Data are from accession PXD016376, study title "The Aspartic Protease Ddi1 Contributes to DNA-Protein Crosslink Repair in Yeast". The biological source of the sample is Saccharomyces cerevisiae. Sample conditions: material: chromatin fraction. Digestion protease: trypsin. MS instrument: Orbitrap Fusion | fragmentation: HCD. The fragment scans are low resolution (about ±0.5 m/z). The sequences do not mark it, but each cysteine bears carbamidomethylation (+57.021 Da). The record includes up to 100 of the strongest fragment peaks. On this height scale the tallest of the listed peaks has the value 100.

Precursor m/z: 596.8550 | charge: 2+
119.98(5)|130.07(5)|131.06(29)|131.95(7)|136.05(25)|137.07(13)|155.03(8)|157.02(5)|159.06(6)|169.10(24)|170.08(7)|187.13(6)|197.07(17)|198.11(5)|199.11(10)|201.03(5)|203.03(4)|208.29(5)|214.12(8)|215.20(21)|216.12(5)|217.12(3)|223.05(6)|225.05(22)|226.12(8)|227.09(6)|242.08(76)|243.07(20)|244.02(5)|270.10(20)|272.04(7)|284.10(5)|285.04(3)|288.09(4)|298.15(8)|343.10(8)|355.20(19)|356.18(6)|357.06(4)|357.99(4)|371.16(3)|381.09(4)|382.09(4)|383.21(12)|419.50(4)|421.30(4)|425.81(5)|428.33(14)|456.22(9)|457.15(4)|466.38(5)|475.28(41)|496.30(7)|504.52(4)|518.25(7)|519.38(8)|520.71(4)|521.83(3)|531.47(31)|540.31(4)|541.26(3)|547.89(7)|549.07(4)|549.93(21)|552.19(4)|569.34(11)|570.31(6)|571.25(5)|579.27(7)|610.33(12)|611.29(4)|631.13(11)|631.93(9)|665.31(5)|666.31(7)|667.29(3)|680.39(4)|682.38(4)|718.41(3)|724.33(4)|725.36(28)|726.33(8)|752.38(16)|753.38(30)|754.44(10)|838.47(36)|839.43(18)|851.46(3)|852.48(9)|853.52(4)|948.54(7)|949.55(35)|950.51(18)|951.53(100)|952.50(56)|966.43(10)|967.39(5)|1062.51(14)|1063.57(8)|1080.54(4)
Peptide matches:
1. IQLIDNLLDK[+8.0142], probability 99%
PTMs: a heavy SILAC label on K10
Formula: C47[13C]6H93N11[15N]2O17
Calculated monoisotopic mass: 1191.6954 Da
Matched intensity: 42%
Neutral mass: 1191.695 Da
Residues whose order the peaks leave open: none
Fragment ions:
155.03,y1
214.12,a2
225.05,b2-NH3
242.08,b2
270.10,y2
355.20,b3
356.18,b3 isotope
383.21,y3
496.30,y4
531.47,y9-H2O++
540.31,y9++
610.33,y5
611.29,y5 isotope
680.39,b6-NH3
725.36,y6
726.33,y6 isotope
838.47,y7
839.43,y7 isotope
951.53,y8
952.50,y8 isotope
1062.51,y9-NH3
1063.57,y9-NH3 isotope